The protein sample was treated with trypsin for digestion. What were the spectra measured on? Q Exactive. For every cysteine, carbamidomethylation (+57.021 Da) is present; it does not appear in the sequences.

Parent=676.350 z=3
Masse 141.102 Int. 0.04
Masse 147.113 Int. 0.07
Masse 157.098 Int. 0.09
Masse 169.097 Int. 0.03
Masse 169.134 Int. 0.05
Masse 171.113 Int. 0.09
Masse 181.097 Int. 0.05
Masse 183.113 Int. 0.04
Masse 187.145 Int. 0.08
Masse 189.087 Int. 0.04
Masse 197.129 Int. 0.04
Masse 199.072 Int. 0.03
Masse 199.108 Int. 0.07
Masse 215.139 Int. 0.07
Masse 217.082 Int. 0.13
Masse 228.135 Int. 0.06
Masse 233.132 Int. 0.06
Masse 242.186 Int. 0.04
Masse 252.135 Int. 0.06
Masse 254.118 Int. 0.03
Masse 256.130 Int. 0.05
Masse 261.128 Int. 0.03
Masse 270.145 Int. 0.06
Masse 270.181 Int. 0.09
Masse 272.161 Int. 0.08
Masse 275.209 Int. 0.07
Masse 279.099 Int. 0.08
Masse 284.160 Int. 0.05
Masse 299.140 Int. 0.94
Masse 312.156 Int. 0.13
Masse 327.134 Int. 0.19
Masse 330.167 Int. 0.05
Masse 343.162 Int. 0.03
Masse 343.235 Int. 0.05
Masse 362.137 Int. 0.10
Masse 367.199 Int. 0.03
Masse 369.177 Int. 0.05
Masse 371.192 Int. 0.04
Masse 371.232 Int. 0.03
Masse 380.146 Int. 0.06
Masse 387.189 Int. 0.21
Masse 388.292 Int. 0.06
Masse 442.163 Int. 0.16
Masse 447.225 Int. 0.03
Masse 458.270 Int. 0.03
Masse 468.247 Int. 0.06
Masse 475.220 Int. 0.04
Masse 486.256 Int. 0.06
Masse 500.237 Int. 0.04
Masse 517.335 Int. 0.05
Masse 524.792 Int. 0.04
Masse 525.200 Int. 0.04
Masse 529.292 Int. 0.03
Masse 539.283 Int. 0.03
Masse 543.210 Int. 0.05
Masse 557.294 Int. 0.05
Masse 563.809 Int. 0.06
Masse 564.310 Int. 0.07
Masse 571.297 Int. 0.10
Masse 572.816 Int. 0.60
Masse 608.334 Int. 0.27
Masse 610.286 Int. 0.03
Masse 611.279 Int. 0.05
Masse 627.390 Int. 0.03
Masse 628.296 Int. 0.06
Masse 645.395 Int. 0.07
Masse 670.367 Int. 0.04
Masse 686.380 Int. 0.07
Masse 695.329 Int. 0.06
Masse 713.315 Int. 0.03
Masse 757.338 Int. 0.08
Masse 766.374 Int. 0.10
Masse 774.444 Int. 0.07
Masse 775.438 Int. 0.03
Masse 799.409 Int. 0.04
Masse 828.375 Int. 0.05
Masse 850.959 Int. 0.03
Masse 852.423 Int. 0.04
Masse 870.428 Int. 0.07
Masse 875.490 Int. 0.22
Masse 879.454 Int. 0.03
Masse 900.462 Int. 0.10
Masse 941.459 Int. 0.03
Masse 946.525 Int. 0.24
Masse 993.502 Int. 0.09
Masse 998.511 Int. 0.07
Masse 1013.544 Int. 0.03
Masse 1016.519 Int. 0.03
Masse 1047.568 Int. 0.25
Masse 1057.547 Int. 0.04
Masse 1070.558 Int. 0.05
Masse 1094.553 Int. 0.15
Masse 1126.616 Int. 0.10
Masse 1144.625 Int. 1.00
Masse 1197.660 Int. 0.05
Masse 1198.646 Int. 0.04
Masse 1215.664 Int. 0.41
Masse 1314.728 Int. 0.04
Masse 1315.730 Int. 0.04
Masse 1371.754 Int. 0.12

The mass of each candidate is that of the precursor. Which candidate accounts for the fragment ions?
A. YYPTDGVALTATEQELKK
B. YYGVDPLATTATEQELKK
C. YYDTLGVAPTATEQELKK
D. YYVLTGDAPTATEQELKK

C - YYDTLGVAPTATEQELKK. b and y ion matches: 11 for A, 11 for B, 21 for C and 16 for D.

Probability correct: 99%
What each peak is: 147.113 is y(1); 275.209 is y(2); 388.292 is y(3); 517.335 is y(4); 645.395 is y(5); 774.444 is y(6); 875.490 is y(7); 946.525 is y(8); 1047.568 is y(9); 1144.625 is y(10); 572.816 is y(10)^2; 1215.664 is y(11); 608.334 is y(11)^2; 1314.728 is y(12); 1371.754 is y(13); 686.380 is y(13)^2; 850.959 is y(16)^2; 327.134 is b(2); 442.163 is b(3); 543.210 is b(4); 713.315 is b(6); 627.390 is y(5)-H2O; 1126.616 is y(10)-H2O; 563.809 is y(10)-H2O^2; 1197.660 is y(11)-H2O; 1198.646 is y(11)-NH3; 525.200 is b(4)-H2O; 299.140 is a(2); 141.102 is int. AP-CO; 157.098 is int. GV; 169.097 is int. AP; 171.113 is int. LG; 181.097 is int. PT-H2O; 187.145 is int. TL-CO; 189.087 is int. DT-CO; 197.129 is int. TL-H2O; 199.072 is int. DT-H2O; 199.108 is int. PT; 215.139 is int. TL; 217.082 is int. DT; 228.135 is int. GVA; 242.186 is int. LK; 252.135 is int. APT-H2O; 270.145 is int. APT; 270.181 is int. LGV; 272.161 is int. TLG; 279.099 is int. YD; 312.156 is int. DTL-H2O; 330.167 is int. DTL; 362.137 is int. YDT-H2O; 371.192 is int. QEL; 371.232 is int. ELK; 380.146 is int. YDT; 387.189 is int. DTLG; 500.237 is int. EQEL; 628.296 is int. PTATEQ; 564.310 is y(10)-H2O^2 13C; 1315.730 is y(12) 13C